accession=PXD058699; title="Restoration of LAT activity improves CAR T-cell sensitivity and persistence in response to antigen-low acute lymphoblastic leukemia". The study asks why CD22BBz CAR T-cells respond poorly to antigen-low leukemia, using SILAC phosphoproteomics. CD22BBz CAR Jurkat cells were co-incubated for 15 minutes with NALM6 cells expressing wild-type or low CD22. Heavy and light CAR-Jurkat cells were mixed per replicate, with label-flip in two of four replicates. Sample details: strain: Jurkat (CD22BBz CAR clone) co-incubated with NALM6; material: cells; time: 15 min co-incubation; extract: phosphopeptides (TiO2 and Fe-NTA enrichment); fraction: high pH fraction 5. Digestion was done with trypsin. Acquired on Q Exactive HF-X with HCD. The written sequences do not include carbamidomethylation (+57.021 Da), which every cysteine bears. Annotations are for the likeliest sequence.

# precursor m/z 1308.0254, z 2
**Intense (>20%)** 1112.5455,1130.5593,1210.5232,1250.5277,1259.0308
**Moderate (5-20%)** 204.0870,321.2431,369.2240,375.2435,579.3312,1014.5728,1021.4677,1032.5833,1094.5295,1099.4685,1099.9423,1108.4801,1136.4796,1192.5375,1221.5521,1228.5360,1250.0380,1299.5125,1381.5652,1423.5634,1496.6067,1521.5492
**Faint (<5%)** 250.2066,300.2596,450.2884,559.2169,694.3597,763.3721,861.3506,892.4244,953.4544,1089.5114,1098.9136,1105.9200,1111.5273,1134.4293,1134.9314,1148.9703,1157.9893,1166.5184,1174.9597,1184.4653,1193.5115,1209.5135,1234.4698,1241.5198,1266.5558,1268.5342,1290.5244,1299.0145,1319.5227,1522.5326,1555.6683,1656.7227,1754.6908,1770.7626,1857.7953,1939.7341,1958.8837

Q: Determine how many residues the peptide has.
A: 22 residues.

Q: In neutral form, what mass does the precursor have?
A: In daltons, 2614.036, from (m/z − 1.00728) × 2.

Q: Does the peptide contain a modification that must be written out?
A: Yes. Present: a SILAC label on K9, phosphorylation on S16 and a SILAC label on K22.

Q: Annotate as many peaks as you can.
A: 250.2066 y2 | 321.2431 y3 | 450.2884 y4 | 559.2169 b4 | 579.3312 y5 | 694.3597 y6 | 763.3721 y7-H3PO4 | 861.3506 b7 | 892.4244 y8-H3PO4 | 1021.4677 y9-H3PO4 | 1098.9136 b19-H3PO4²⁺ | 1108.4801 y20-H3PO4²⁺ | 1134.4293 b20-H3PO4²⁺ | 1134.9314 b20-H3PO4²⁺ iso1 | 1136.4796 y10-H3PO4 | 1148.9703 y20-NH3²⁺ | 1234.4698 y10 | 1259.0308 p-H3PO4²⁺ | 1266.5558 b11 | 1299.0145 p-H2O²⁺ | 1299.5125 p-NH3²⁺ | 1423.5634 y13-H3PO4 | 1496.6067 b13 | 1521.5492 y13 | 1555.6683 y14-H3PO4 | 1656.7227 y15-H3PO4 | 1754.6908 b15 | 1770.7626 y16-H3PO4 | 1857.7953 y17-H3PO4 | 1958.8837 y18-H3PO4

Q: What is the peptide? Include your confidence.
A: WDEQTSNTK[+4.0251]GDDDEES[+79.9663]DEEAVK[+4.0251]
Match probability: 99%

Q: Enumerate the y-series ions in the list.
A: y2, y3, y4, y5, y6, y10 and y13.

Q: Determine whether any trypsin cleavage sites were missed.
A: No site was missed.